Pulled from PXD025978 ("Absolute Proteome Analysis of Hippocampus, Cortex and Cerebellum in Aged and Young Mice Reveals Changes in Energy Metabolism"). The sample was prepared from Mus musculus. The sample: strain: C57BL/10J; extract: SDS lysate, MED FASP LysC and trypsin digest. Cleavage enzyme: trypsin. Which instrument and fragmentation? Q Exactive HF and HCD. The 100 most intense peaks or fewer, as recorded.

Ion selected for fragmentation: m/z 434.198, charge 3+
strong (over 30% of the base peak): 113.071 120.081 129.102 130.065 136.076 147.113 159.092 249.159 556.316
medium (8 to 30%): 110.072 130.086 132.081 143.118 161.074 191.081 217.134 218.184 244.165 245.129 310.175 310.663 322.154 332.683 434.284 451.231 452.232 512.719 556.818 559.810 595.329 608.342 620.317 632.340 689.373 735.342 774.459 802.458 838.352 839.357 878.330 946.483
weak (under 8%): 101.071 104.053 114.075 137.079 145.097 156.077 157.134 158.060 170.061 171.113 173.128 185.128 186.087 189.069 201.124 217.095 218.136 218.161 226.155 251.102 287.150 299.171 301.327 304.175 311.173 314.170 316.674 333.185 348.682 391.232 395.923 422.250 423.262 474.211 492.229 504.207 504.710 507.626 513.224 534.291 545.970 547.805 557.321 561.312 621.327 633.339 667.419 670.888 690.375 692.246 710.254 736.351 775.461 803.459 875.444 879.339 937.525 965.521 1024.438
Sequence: LYWCDARMDK
ID confidence: 99%
PTMs: none
Matched intensity: 33%
Backbone bonds with an ion: 5 of 9
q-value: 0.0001
Protein match: Prolow-density lipoprotein receptor-related protein 1 (Lrp1, Q91ZX7)
Residues: 2067-2076
Species: Mus musculus
Ions assigned: 104.053 M immonium | 129.102 y1-H2O | 130.086 y1-NH3 | 136.076 Y immonium | 137.079 Y immonium iso1 | 147.113 y1 | 159.092 W immonium | 249.159 a2 | 310.663 y5(2+) | 474.211 int. DARM | 504.207 y8-NH3(2+) | 504.710 y8-NH3(2+) iso1 | 512.719 y8(2+) | 513.224 y8(2+) iso1 | 620.317 y5 | 735.342 y6 | 736.351 y6 iso1 | 838.352 y7 | 839.357 y7 iso1 | 1024.438 y8